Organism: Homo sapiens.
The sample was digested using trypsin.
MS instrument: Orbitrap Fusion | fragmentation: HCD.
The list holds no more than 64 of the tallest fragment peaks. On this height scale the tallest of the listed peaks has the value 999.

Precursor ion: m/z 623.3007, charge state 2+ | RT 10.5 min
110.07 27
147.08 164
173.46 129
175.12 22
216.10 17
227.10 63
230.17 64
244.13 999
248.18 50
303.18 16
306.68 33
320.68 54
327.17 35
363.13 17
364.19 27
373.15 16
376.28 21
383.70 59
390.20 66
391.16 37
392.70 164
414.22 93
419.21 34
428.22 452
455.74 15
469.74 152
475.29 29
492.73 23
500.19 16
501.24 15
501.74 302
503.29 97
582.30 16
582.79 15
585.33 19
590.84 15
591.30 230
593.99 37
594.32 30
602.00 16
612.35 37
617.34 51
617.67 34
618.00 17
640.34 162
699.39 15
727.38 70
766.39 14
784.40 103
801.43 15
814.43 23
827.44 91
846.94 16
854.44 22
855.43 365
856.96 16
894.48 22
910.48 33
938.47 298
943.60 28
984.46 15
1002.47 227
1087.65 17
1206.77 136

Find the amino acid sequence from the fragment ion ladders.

At charge 2+, a precursor m/z of 623.3007 gives a neutral mass of 1244.587 Da.

Stepping through the y ions from the C-terminus, beginning from water plus a proton (19.018):
y1 147.08: +128.06 = Q
y2 244.13: +97.05 = P
y3 391.16: +147.03 = M(+15.99)
Spacing between the final y ion and MH+: 854.43 = a gap, left open

Series: b; read from: N-terminus; start: a proton (1.007):
b1 390.20: +389.19 = C(+57.02) with the terminal +229.16
b2 503.29: +113.09 = L/I
b3 640.34: +137.05 = H
b4 727.38: +87.04 = S
b5 784.40: +57.02 = G
b6 855.43: +71.03 = A
b7 1002.47: +147.04 = M(+15.99)
From: last b ion; to: whole peptide (MH+ - H2O); difference: 225.11 = maybe P + Q; order not shown

The matched peptide is [TMT6plex]-C[Carbamidomethyl]IHSGAM[Oxidation]PQ, calculated mass 1244.584 Da. The steps do not tell L from I, so the letters chosen there are not shown by the ladders.

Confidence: 99%
Peak assignments:
imm(H): 110.07
y1: 147.08
SGA internal: 216.10
y2-NH3: 227.10
tag ion: 230.17
y2: 244.13
y3-CH4SO: 327.17
SGAM[Oxidation] internal: 363.13
b4++: 364.19
y3-H2O: 373.15
b5-H2O++: 383.70
b1: 390.20
y3: 391.16
b5++: 392.70
b6-H2O++: 419.21
b6++: 428.22
a2: 475.29
b7-H2O++: 492.73
b7++: 501.74
b2: 503.29
precursor-CH4SO++: 591.30
a3: 612.35
b3: 640.34
b4: 727.38
b5-H2O: 766.39
b5: 784.40
a6: 827.44
b6: 855.43
b7-CH4SO: 938.47
b7-H2O: 984.46
b7: 1002.47